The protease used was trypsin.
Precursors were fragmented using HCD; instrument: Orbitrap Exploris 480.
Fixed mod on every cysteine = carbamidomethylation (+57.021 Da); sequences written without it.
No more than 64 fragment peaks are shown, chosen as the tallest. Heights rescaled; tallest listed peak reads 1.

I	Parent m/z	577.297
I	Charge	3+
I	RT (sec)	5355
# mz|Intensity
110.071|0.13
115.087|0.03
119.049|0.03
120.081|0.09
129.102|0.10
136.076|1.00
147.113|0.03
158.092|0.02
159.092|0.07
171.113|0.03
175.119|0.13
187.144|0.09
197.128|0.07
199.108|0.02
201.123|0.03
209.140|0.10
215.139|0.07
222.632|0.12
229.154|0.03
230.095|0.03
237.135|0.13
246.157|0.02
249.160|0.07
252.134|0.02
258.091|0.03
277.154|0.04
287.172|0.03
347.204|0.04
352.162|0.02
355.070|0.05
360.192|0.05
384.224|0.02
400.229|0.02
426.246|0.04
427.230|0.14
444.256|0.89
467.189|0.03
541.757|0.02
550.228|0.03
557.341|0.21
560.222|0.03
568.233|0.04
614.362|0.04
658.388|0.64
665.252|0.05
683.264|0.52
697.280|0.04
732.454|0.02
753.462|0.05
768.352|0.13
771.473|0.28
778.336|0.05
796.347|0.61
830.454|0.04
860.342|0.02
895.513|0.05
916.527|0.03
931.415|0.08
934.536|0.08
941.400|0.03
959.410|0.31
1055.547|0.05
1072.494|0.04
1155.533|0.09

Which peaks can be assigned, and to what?
110.071,immonium H
136.076,immonium Y
158.092,y1-17
171.113,int. PT-28
175.119,y1
187.144,int. LT-28
197.128,int. LT-18
199.108,int. PT
209.140,a2
215.139,int. LT
222.632,y4(2+)
237.135,b2
246.157,y2
249.160,int. LY-28
277.154,int. LY
347.204,y3
352.162,b3
426.246,y4-18
427.230,y4-17
444.256,y4
467.189,b4
550.228,b5-18
557.341,y5
568.233,b5
658.388,y6
665.252,b6-18
683.264,b6
753.462,y7-18
768.352,a7
771.473,y7
778.336,b7-18
796.347,b7
916.527,y8-18
931.415,a8
934.536,y8
941.400,b8-18
959.410,b8
1072.494,b9
1155.533,b10-18

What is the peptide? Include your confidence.
HVDDTDLYLTIPTAR 0.99

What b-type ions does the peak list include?
b2, b3, b4, b5, b6, b7, b8 and b9.